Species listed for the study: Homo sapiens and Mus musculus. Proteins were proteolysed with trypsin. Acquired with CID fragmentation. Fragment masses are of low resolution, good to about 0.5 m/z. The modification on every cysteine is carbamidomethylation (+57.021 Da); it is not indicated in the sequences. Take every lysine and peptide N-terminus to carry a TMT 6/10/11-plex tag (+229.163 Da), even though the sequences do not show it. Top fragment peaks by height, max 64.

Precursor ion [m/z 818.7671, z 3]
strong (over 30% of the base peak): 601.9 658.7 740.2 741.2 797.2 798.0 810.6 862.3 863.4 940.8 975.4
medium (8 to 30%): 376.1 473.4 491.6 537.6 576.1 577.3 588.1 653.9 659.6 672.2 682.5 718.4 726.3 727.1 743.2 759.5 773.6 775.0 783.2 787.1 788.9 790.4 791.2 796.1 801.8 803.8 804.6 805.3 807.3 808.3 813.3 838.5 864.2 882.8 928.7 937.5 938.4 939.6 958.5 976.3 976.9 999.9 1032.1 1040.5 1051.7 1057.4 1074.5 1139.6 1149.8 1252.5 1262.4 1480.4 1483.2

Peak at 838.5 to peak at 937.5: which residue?
They sit 99.0 apart, and that matches valine (V) (residue mass 99.1).

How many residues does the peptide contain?
The peptide is 17 residues long.

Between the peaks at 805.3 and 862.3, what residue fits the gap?
Gap 57.0: glycine (G), residue mass 57.0.

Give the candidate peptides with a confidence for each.
YFLGQVHQNYIGNDAEK, firm, 99%

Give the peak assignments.
376.1 (y1), 601.9 (b8²⁺), 658.7 (b9²⁺), 740.2 (b10²⁺), 759.5 (y11²⁺), 797.2 (b11²⁺), 805.3 (y5), 838.5 (b5), 862.3 (y6), 863.4 (y6+i), 937.5 (b6), 938.4 (b6+i), 958.5 (y15²⁺ or y7-NH3), 975.4 (y7), 976.3 (y7+i), 1074.5 (b7), 1252.5 (y9)

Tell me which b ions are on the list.
b5, b6, b7, b8, b9, b10 and b11.